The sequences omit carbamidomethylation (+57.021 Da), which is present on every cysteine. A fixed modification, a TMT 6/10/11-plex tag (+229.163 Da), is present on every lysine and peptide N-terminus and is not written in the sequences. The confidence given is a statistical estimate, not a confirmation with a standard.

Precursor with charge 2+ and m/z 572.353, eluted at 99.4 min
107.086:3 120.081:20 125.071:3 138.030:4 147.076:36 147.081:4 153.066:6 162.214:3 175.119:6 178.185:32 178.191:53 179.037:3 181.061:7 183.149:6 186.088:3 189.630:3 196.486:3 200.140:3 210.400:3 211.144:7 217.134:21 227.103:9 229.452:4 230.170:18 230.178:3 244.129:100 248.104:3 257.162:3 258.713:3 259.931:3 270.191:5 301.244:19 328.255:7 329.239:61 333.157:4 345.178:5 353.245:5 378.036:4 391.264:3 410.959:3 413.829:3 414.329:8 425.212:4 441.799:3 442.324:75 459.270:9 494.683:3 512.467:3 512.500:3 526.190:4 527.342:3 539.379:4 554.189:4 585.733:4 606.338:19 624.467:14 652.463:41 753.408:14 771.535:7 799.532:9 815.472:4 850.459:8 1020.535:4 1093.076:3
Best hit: VIPLFTPQ
Certainty: near certain, 99%
Next best: none found
Mods: only the fixed ones; Backbone bonds with an ion: 7 of 7; Peptide ends: one end was not made by the enzyme
Peak annotations: 120.08 (imm. F), 147.08 (y1), 183.15 (int(IP-CO)), 211.14 (int(IP)), 227.10 (y2-NH3), 230.17 (tag ion), 244.13 (y2), 301.24 (a1), 329.24 (b1), 345.18 (y3), 414.33 (a2), 442.32 (b2), 539.38 (b3), 624.47 (a4), 652.46 (b4), 771.54 (a5), 799.53 (b5), 815.47 (y7)

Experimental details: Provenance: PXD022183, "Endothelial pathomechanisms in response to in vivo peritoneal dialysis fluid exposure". Taxonomy: Homo sapiens. The study examines how exposure to conventional glucose-based peritoneal dialysis fluid changes the proteome of peritoneal vascular endothelium. Omental arterioles were micro-dissected from biopsies of children on peritoneal dialysis and of age-matched controls with normal renal function, then compared by TMT multiplexed proteomics; a parallel in vitro endothelial cell model tested dialysis fluid with and without alanyl-glutamine. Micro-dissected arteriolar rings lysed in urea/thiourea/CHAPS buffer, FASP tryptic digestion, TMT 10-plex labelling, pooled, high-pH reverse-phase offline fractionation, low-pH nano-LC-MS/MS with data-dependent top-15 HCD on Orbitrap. The peptides come from proteins digested with trypsin. The measurements used Q Exactive as the mass spectrometer and HCD for fragmentation.